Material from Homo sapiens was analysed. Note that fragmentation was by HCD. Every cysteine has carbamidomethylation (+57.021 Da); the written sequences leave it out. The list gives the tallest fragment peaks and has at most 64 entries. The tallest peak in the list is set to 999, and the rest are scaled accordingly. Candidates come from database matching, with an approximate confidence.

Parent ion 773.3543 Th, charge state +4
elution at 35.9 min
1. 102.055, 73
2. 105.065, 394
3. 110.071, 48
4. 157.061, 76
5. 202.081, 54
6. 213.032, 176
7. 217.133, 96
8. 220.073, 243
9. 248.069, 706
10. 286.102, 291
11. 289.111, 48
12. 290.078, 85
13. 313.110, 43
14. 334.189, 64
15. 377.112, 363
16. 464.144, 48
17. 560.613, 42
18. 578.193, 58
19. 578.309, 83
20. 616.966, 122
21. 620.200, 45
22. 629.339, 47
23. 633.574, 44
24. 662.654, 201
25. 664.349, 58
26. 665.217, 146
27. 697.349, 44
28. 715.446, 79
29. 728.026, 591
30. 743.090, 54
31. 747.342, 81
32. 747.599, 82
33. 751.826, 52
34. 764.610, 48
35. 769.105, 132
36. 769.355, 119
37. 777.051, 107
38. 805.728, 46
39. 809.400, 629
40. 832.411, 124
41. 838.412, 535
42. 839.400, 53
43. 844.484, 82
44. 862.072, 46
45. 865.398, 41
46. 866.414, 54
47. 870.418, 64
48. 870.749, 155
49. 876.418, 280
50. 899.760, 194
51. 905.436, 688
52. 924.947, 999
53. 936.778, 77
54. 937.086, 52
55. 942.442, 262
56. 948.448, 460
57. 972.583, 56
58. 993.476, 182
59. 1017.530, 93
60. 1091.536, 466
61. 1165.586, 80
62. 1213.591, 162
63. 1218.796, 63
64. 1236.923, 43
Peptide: SCESNSPFPVHPGTAECCTKEGLERKL
Conf.: 0.99
Modified residues: only the fixed ones | Formula: C128H204N38O45S3 | Theoretical neutral mass: 3089.4005 Da | Mass error: -4.0 ppm | Explained intensity: 72% | Bond coverage: 14 of 26 | From protein: Vitamin D-binding protein (GC, P02774) | Position in protein: 95-121 | Measured neutral mass: 3089.388 Da
Ion assignments:
mz,ion
102.055,imm E
110.071,imm H
202.081,SN internal
220.073,a2
248.069,b2
289.111,SNS internal
290.078,CE internal
334.189,PVH internal
377.112,b3
464.144,b4
578.309,PFPVH internal
616.966,y16+++
662.654,y17+++
665.217,b6
697.349,y11++
715.446,y6
728.026,y19+++
769.105,p-NH3++++
769.355,p-NH3++++ isotope
777.051,y20+++
809.400,y21+++
838.412,y22+++
839.400,y14-NH3++
844.484,y7
876.418,y15++
905.436,y24+++
924.947,y16++
948.448,y25+++
972.583,y8
993.476,y17++
1091.536,y19++
1213.591,y21++